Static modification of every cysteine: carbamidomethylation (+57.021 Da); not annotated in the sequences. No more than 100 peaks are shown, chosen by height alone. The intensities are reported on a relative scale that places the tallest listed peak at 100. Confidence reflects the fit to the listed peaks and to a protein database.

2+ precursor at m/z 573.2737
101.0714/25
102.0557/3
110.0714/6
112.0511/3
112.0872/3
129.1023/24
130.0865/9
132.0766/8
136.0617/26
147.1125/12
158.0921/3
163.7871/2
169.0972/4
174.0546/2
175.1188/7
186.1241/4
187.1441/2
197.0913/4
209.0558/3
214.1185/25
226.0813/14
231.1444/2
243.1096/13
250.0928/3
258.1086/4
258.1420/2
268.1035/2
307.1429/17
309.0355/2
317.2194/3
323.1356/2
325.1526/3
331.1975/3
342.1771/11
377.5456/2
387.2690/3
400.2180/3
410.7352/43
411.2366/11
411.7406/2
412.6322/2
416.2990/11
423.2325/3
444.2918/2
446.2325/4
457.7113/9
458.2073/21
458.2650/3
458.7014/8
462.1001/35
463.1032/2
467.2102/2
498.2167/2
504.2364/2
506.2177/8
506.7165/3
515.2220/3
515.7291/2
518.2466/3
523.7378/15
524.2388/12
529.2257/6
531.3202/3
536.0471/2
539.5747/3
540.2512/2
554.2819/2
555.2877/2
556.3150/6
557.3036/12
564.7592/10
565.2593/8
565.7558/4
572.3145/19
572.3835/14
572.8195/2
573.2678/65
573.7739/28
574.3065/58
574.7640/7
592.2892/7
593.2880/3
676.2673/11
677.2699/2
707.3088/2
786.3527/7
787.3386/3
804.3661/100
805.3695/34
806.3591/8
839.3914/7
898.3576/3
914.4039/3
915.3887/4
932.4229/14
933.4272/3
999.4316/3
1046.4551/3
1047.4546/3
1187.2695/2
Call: VNQPDRECK (0.99)
Modified residues: only the fixed ones
Backbone bonds with an ion: 7 of 8
Protein: Ribosome biogenesis protein BMS1 homolog (BMS1, Q14692)
Position in protein: 718-726
Species: Homo sapiens
Observed mass: 1144.533 Da
What each peak is:
m/z 101.0714: immonium Q
m/z 102.0557: immonium E
m/z 112.0872: immonium R-NH3
m/z 129.1023: y1-H2O
m/z 130.0865: y1-NH3
m/z 147.1125: y1
m/z 186.1241: a2
m/z 197.0913: b2-NH3
m/z 214.1185: b2
m/z 243.1096: NQ internal
m/z 307.1429: y2
m/z 325.1526: b3-NH3
m/z 342.1771: b3
m/z 457.7113: y7-H2O++
m/z 458.2073: y7-NH3++
m/z 515.2220: y8-NH3++
m/z 523.7378: y8++
m/z 524.2388: y8++ isotope
m/z 564.7592: precursor-NH3++
m/z 565.2593: precursor-NH3++ isotope
m/z 565.7558: precursor-NH3++ 2nd isotope
m/z 573.2678: precursor++
m/z 573.7739: precursor++ isotope
m/z 592.2892: y4
m/z 593.2880: y4 isotope
m/z 707.3088: y5
m/z 786.3527: y6-H2O
m/z 787.3386: y6-NH3
m/z 804.3661: y6
m/z 805.3695: y6 isotope
m/z 839.3914: b7
m/z 932.4229: y7
m/z 933.4272: y7 isotope
m/z 999.4316: b8

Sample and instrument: The origin of the sample is Homo sapiens. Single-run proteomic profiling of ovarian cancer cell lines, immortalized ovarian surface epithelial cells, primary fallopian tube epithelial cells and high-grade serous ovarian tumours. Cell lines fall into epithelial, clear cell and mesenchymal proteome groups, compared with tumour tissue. Protein cleavage by trypsin. Note that fragmentation was by HCD.